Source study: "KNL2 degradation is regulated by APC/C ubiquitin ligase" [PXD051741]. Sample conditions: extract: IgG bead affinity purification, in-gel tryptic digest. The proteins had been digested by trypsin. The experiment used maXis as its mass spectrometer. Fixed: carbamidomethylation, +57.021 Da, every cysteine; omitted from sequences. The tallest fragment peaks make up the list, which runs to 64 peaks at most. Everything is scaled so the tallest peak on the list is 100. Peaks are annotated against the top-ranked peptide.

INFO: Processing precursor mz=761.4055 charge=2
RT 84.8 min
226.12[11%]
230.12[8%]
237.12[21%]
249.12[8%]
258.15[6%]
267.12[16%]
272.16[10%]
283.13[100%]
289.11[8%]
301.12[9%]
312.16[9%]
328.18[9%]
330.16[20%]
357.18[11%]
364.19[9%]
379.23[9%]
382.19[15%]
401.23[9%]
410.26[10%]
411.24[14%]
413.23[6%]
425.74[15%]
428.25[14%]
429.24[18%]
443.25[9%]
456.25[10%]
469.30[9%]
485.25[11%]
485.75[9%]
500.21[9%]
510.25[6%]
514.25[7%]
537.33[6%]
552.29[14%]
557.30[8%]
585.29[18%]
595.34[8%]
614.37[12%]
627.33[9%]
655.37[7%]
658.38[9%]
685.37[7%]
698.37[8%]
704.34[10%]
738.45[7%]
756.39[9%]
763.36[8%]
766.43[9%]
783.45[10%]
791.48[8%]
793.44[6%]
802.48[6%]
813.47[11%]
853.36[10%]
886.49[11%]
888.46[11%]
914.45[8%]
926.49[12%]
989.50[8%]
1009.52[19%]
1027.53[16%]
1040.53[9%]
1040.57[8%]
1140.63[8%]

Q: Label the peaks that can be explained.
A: 283.13 -> y(2) +TY; 382.19 -> y(3) +V; 357.18 -> b(4); 456.25 -> b(5) +V; 585.29 -> b(6) +E; 698.37 -> b(7) +L; 926.49 -> b(9) +LD; 1027.53 -> b(10) +T; 1140.63 -> b(11) +L; 364.19 -> y(3)-H2O; 793.44 -> b(8)-H2O; 1009.52 -> b(10)-H2O; 272.16 -> a(3); 428.25 -> a(5); 557.30 -> a(6); 443.25 -> internal-LLDT

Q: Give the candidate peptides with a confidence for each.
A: GLEGVELLDTLVTY [0.99]

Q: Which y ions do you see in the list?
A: y2 and y3.